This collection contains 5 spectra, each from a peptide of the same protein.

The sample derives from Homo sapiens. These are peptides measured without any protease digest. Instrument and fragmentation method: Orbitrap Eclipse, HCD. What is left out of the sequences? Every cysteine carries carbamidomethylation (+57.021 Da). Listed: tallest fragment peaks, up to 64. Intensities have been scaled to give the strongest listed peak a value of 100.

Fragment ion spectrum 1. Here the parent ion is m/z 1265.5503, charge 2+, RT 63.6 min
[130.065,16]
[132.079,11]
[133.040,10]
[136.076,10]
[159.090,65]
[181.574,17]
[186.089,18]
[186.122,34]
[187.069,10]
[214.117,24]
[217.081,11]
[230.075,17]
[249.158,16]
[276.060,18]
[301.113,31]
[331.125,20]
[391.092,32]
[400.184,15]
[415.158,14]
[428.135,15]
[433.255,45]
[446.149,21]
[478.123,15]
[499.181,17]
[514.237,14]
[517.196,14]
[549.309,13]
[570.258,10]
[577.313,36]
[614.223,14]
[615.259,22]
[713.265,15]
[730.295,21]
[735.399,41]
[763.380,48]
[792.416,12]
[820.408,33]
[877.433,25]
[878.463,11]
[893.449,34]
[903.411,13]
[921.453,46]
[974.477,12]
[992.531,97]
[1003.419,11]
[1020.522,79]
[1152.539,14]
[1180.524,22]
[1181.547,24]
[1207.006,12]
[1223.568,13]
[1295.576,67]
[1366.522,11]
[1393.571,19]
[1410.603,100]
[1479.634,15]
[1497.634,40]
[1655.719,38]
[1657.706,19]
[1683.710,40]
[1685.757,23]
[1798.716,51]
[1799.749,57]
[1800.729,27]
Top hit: LYRGSWGTVCDDSWDTNDANVV - very high
Ions assigned: 133.040 immonium C(cam), 136.076 immonium Y, 159.090 immonium W, 186.122 int. NV-28, 187.069 int. DA, 214.117 int. NV, 217.081 int. DT, 230.075 int. ND, 249.158 a2, 301.113 int. NDA, 331.125 int. DTN, 391.092 int. CDD, 400.184 int. DANV, 415.158 int. NDAN, 433.255 b3, 446.149 int. DTND, 478.123 int. CDDS, 549.309 a5, 577.313 b5, 763.380 b6, 792.416 a7, 820.408 b7, 921.453 b8, 992.531 a9, 1020.522 b9, 1207.006 b21^2, 1295.576 b11, 1393.571 b12-17, 1410.603 b12, 1479.634 b13-18, 1497.634 b13, 1655.719 a14, 1683.710 b14

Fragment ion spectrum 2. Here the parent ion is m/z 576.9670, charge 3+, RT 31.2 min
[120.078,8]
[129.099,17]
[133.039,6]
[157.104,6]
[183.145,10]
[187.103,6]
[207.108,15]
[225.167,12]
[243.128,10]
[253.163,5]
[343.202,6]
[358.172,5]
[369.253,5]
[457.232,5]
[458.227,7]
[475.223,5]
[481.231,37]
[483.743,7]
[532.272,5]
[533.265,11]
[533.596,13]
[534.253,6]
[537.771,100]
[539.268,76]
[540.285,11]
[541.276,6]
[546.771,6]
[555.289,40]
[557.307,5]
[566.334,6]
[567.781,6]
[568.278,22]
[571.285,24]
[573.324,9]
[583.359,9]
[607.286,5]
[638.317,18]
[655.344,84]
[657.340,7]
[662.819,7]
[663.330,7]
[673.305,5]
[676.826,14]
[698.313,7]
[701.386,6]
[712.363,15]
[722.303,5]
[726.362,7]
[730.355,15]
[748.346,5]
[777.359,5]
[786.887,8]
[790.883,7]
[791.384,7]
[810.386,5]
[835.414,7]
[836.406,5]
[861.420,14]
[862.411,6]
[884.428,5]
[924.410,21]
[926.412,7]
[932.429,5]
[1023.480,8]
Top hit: RLVNGDGRCQGRVEI - very high
Ions assigned: 243.128 y2-18, 253.163 b2-17, 369.253 b3, 537.771 y9^2, 571.285 parent-17^3, 573.324 y5, 607.286 b11^2, 638.317 b6-17, 655.344 b6, 676.826 b12-17^2, 701.386 y6, 712.363 b7, 726.362 b13-17^2, 730.355 y13^2, 786.887 y14^2, 790.883 b14-17^2, 791.384 b14-17^2 iso1, 861.420 y7

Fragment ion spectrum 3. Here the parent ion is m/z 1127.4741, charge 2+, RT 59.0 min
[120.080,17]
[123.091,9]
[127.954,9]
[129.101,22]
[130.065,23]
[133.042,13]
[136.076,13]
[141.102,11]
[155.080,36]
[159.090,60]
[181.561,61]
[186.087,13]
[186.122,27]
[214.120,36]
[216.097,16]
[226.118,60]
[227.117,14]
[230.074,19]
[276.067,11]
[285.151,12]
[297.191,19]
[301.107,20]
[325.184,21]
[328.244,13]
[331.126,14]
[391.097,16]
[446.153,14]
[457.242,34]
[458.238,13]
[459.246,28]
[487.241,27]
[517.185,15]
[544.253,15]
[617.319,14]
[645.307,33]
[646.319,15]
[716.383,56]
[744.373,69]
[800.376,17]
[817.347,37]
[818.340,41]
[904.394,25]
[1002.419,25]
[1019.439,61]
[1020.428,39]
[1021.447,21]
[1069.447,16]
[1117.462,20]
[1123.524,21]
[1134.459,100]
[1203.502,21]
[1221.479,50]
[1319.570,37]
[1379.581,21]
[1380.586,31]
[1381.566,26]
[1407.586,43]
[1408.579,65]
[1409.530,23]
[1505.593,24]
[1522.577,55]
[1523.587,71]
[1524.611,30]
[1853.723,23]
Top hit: RGSWGTVCDDSWDTNDANVV - very high
Ions assigned: 133.042 immonium C(cam), 159.090 immonium W, 331.126 int. DTN, 459.246 a4, 487.241 b4, 544.253 b5, 645.307 b6, 716.383 a7, 744.373 b7, 904.394 b8, 1002.419 b9-17, 1019.439 b9, 1134.459 b10, 1203.502 b11-18, 1221.479 b11, 1407.586 b12, 1408.579 b12 iso1, 1505.593 b13-17, 1522.577 b13, 1523.587 b13 iso1

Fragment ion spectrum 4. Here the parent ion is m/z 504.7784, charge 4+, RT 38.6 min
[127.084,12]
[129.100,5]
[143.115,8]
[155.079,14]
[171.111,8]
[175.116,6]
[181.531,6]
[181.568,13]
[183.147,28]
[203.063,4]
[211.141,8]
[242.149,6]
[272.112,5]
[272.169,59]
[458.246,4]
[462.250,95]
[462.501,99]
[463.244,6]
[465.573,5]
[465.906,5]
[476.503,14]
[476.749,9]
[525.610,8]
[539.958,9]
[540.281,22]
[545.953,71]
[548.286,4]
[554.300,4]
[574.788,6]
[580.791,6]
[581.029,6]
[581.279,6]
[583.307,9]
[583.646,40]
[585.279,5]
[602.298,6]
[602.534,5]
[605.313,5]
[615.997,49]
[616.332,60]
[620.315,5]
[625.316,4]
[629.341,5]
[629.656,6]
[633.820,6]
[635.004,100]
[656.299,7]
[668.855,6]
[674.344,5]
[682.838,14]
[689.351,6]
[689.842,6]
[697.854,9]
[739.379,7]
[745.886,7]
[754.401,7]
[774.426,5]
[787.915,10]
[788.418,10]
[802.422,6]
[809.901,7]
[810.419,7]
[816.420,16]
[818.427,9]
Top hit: LGPIQLQTPPRREEEPR - very high
Ions assigned: 127.084 int. GP-28, 143.115 a2, 155.079 int. GP, 171.111 b2, 175.116 y1, 183.147 int. PI-28, 211.141 int. PI, 242.149 int. IQ, 272.169 y2, 462.250 y15^4, 462.501 y15^4 iso1, 465.573 y11^3, 465.906 y11^3 iso1, 476.503 y16^4, 476.749 y16^4 iso1, 545.953 y13^3, 574.788 y9-17^2, 583.307 y9^2, 583.646 y14^3, 615.997 y15^3, 616.332 y15^3 iso1, 625.316 y10-17^2, 633.820 y10^2, 635.004 y16^3, 689.351 y11-17^2, 697.854 y11^2, 745.886 y12-17^2, 754.401 y12^2, 809.901 y13-17^2, 818.427 y13^2

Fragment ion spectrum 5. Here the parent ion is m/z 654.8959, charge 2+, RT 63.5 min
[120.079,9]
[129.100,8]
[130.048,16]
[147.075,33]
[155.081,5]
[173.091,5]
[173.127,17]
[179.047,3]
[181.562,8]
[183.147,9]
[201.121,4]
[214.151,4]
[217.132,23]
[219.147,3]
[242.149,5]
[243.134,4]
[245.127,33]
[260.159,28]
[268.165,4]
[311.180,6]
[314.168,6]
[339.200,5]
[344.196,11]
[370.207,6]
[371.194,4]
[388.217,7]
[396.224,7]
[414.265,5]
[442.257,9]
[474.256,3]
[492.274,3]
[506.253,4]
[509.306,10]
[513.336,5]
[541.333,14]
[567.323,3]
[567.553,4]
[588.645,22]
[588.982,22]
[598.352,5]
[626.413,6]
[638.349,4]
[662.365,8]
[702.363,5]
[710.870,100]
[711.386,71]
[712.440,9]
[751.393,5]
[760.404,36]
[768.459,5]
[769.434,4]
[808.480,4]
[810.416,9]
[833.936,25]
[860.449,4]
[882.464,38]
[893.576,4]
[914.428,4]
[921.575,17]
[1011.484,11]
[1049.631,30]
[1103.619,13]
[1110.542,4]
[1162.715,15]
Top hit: KVDVVLGPIQLQ - very high
Ions assigned: 130.048 y1-17, 147.075 y1, 242.149 y2-18, 243.134 y2-17, 260.159 y2, 268.165 int. LGP, 314.168 int. VDV, 339.200 int. PIQ, 370.207 y3-18, 371.194 y3-17, 388.217 y3, 396.224 int. GPIQ, 513.336 a5, 541.333 b5, 598.352 y5, 638.349 y6-17, 768.459 y7, 808.480 b8, 893.576 a9, 921.575 b9, 1049.631 b10, 1162.715 b11

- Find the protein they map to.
  Scavenger receptor cysteine-rich domain-containing protein DMBT1 (DMBT1, Q9UGM3).